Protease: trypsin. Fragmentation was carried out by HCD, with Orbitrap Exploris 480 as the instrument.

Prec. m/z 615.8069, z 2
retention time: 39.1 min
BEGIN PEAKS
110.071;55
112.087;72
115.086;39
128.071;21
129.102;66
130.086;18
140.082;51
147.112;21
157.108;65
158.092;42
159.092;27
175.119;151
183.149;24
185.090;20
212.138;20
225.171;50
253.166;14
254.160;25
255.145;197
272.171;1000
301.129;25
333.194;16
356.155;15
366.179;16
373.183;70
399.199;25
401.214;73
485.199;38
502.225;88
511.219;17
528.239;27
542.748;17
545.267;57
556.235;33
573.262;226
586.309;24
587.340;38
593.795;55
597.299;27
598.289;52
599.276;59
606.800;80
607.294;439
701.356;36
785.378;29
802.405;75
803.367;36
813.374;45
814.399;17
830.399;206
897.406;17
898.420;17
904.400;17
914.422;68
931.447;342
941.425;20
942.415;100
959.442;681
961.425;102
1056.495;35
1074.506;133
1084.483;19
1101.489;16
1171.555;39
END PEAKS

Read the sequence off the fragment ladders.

The uncharged mass of the precursor at m/z 615.8069 (2+) is 1229.599 Da.

y series, read from the C-terminus, beginning at water plus a proton (19.018):
y1 175.119: +156.101 = R
y2 272.171: +97.052 = P
y3 401.214: +129.043 = E
y? 904.400: +503.186 = a stretch that the mass alone does not identify
y? 961.425: +57.025 = G
y? 1074.506: +113.081 = L/I
MH+ minus the last y ion: 156.10 = R

Take a proton (1.007) as the start and read the b series from the N-terminus:
b? 701.356: +700.349 = a stretch that the mass alone does not identify
b? 830.399: +129.043 = E
b? 959.442: +129.043 = E
b? 1056.495: +97.053 = P
Difference between MH+ less water and the last b ion: 156.10 = R

Across the two ladders, b 701.356 to the complement of y 904.400: 374.14 = a stretch that the mass alone does not identify

Sequence with mass gaps: RLG{374.14}EEPR. Read L as L or I.

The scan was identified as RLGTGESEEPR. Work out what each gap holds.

TGES accounts for the 374.14 gap (calc. 374.144).
The peptide's calculated mass is 1229.600 Da.

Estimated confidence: 0.99
Peak labels: 112.087 (immonium R-NH3), 157.108 (y1-H2O), 158.092 (y1-NH3), 175.119 (y1), 253.166 (b2-NH3), 254.160 (y2-H2O), 255.145 (y2-NH3), 272.171 (y2), 401.214 (y3), 597.299 (b6-NH3), 599.276 (y5-H2O), 606.800 (p-H2O++), 607.294 (p-NH3++), 701.356 (b7), 802.405 (a8), 813.374 (b8-NH3), 830.399 (b8), 904.400 (y8), 931.447 (a9), 941.425 (b9-H2O), 942.415 (b9-NH3), 959.442 (b9), 961.425 (y9), 1056.495 (b10), 1074.506 (y10)